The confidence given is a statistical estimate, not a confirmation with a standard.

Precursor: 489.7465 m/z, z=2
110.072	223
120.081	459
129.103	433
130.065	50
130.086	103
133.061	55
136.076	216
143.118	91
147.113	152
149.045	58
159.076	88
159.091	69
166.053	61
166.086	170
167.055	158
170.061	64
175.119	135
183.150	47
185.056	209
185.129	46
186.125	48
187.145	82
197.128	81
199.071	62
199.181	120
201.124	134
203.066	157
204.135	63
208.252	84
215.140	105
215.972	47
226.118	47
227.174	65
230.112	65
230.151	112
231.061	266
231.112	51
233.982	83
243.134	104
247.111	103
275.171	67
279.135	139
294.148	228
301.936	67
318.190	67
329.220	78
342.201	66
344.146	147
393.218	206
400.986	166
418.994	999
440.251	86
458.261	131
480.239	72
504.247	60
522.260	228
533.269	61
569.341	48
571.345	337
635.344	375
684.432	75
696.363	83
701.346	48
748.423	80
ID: DDIIEVM[Oxidation]K (99%)
PTMs: oxidation on M7 | Calculated monoisotopic mass: 977.4739 Da | Precursor error: +4.6 ppm | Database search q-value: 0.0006 | Observed mass: 977.478 Da | Stretches of unproven order: none
Annotation: y1-H2O (129.103); y1-NH3 (130.086); y1 (147.113); a2 (203.066); y2-CH4SO (230.151); b2 (231.061); y2 (294.148); y3-CH4SO (329.220); int. DII (342.201); b3 (344.146); y3 (393.218); y4-CH4SO (458.261); y4-H2O (504.247); y4 (522.260); y5-CH4SO (571.345); y5 (635.344); y6-CH4SO (684.432); y6 (748.423)

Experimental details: Peptides were generated by digestion with trypsin. MS2 spectra: HCD, acquired on Q Exactive.